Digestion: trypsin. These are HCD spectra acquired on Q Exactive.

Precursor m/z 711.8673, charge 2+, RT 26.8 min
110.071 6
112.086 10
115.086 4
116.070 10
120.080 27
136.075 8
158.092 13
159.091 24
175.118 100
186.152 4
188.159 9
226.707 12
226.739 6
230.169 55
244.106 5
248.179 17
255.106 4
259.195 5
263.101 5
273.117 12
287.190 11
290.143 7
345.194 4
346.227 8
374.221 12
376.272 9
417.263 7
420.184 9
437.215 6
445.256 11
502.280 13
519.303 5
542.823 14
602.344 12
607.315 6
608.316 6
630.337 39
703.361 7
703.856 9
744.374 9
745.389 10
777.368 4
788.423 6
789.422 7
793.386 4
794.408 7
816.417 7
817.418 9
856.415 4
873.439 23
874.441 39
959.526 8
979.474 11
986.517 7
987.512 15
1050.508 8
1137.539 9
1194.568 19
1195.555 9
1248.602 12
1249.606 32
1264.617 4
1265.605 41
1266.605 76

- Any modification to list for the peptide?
  Yes, the peptide bears a TMT 6/10/11-plex tag on the N-terminus.

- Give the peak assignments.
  {"y(1)": 175.12, "y(2)": 290.14, "y(3)": 437.22, "y(5)": 607.32, "y(6)": 793.39, "b(1)": 287.19, "b(2)": 374.22, "b(3)": 445.26, "b(4)": 502.28, "b(5)": 630.34, "b(6)": 816.42, "b(7)": 873.44, "b(8)": 986.52, "b(10)": 1248.60, "y(1)-NH3": 158.09, "y(2)-NH3": 273.12, "y(3)-NH3": 420.18, "b(7)-NH3": 856.42, "a(1)": 259.20, "a(2)": 346.23, "a(3)": 417.26, "a(5)": 602.34, "a(6)": 788.42, "precursor-NH3++": 703.36, "internal WG": 244.11, "internal FD": 263.10, "immonium R-NH3": 112.09, "immonium F": 120.08, "immonium W": 159.09, "cleaved tag": 230.17, "precursor-NH3++ isotope": 703.86}

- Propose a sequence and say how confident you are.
  (tmt)-GSAGQWGLFDR
ID confidence: 99%

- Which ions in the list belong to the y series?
  y1, y2, y3, y5 and y6.

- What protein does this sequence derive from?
  Thylakoid lumenal 29 kDa protein, chloroplastic (TL29, P82281), residues 218 to 228; it is shared, with other genes numbering 2.

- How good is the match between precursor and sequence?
  The calculated m/z equals 711.8700; accordingly, the error equals -3.8 ppm.